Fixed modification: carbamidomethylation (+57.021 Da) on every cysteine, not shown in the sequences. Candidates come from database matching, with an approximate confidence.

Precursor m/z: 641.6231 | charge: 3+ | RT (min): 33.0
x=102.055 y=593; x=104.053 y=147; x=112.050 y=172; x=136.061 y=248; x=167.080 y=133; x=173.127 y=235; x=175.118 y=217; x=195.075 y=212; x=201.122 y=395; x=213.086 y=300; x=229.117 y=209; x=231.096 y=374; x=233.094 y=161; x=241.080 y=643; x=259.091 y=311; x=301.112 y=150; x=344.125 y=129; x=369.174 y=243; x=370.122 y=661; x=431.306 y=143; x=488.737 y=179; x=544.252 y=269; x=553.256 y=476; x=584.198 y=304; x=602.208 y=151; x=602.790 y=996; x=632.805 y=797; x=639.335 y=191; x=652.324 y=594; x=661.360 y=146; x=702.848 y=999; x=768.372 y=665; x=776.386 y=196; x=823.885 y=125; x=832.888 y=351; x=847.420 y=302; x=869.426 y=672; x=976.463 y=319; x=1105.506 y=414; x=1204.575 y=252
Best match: EEEMTVVEEADDDKKR
Confidence: 99%
Calculated monoisotopic mass: 1921.8575 Da
Bond coverage: 12 of 15
Protein match: Beta-catenin-like protein 1 (CTNNBL1, Q8WYA6)
Location: 43-58
Measured neutral mass: 1921.847 Da
Order taken from the database: none
Matched peaks:
* 102.06 = a1
* 104.05 = Imm-M
* 173.13 = int. TV-CO
* 175.12 = y1
* 201.12 = int. TV
* 229.12 = int. VE
* 231.10 = a2
* 233.09 = int. MT
* 241.08 = b2-H2O
* 259.09 = b2
* 370.12 = b3-H2O
* 431.31 = y3
* 488.74 = y8²⁺
* 544.25 = y9-H2O²⁺
* 553.26 = y9²⁺
* 602.21 = b5-H2O
* 602.79 = y10²⁺
* 652.32 = y11²⁺
* 661.36 = y5
* 702.85 = y12²⁺
* 768.37 = y13²⁺
* 776.39 = y6
* 823.89 = y14-H2O²⁺
* 832.89 = y14²⁺
* 847.42 = y7
* 976.46 = y8
* 1105.51 = y9
* 1204.58 = y10

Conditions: The sample originates from Homo sapiens. Experimental condition: extract: whole proteome; method: triplex SILAC (light/medium/heavy), basic reversed-phase fractionation, Q Exactive; silac mix: light lenalidomide 1 uM, medium lenalidomide 10 uM, heavy DMSO; fraction: A. enzyme=trypsin. Fragmented using HCD.